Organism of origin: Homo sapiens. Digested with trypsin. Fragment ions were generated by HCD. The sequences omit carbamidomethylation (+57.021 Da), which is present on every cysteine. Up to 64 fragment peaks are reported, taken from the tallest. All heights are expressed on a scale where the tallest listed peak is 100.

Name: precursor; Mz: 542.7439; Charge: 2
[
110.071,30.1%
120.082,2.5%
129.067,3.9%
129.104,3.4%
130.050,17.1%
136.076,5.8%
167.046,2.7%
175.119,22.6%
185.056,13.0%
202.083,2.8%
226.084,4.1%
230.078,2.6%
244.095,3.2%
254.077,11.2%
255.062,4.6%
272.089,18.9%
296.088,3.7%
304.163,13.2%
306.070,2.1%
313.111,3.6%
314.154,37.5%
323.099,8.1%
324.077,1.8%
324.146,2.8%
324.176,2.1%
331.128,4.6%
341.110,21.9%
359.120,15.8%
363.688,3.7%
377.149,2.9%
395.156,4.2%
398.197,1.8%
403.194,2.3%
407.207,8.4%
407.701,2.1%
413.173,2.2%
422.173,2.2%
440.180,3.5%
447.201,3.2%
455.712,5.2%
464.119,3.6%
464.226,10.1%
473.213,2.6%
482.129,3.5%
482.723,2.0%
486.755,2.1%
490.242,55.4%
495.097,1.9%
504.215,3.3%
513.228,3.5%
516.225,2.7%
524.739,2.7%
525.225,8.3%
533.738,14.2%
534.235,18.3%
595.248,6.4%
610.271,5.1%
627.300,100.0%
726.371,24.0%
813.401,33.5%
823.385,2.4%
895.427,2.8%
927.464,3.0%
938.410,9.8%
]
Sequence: (+42.01)-DNSVHWER [very strong, 99%]
Modified residues: acetylation on the N-terminus | Calculated monoisotopic mass: 1083.4734 Da | Intensity explained: 79% | Backbone bonds with an ion: 7 of 7 | Protein: Alpha-2-macroglobulin (A2M, P01023) | Organism: Homo sapiens | Precursor neutral mass: 1083.473 Da
Matched peaks: 110.071 [immonium H]; 130.050 [a1]; 175.119 [y1]; 202.083 [internal NS]; 244.095 [a2]; 254.077 [b2-H2O]; 255.062 [b2-NH3]; 272.089 [b2]; 304.163 [y2]; 314.154 [y4^2]; 324.146 [internal HW]; 331.128 [a3]; 341.110 [b3-H2O]; 359.120 [b3]; 363.688 [y5^2]; 398.197 [y6-H2O^2]; 407.207 [y6^2]; 440.180 [b4-H2O]; 455.712 [y7-NH3^2]; 464.226 [y7^2]; 473.213 [y3-NH3]; 490.242 [y3]; 533.738 [precursor-H2O^2]; 534.235 [precursor-NH3^2]; 595.248 [b5]; 610.271 [y4-NH3]; 627.300 [y4]; 726.371 [y5]; 813.401 [y6]